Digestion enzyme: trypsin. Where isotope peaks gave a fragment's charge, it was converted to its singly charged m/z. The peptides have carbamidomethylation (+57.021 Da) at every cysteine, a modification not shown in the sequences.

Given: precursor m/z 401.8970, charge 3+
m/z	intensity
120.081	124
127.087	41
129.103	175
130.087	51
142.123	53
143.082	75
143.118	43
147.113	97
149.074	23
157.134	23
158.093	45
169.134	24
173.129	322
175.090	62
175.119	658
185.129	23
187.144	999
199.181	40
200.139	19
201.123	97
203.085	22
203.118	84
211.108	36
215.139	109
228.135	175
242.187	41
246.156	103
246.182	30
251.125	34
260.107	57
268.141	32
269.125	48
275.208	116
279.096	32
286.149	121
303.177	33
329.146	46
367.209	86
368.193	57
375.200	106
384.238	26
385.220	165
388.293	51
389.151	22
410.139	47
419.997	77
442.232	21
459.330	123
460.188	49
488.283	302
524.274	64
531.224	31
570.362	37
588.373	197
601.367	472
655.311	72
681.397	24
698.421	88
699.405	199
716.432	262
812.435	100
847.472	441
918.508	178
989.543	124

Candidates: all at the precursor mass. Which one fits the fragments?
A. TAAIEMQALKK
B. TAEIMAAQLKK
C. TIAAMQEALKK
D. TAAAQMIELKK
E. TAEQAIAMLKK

C, that is, TIAAMQEALKK. Tally of matched b and y ions: 5 for A, 3 for B, 10 for C, 3 for D and 3 for E.

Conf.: very high
Interpreted peaks: y1-H2O at 129.10 | y1-NH3 at 130.09 | int AA at 143.08 | y1 at 147.11 | int IA-CO at 157.13 | int AM-CO at 175.09 | int IA at 185.13 | a2 at 187.14 | int AM at 203.09 | b2 at 215.14 | int LK at 242.19 | int MQ at 260.11 | y2 at 275.21 | int QEA at 329.15 | y3 at 388.29 | int MQE at 389.15 | int QEAL at 442.23 | y4 at 459.33 | int AMQE at 460.19 | y5-H2O at 570.36 | y5 at 588.37 | y6-H2O at 698.42 | y6-NH3 at 699.41 | y6 at 716.43 | y7 at 847.47 | y8 at 918.51 | y9 at 989.54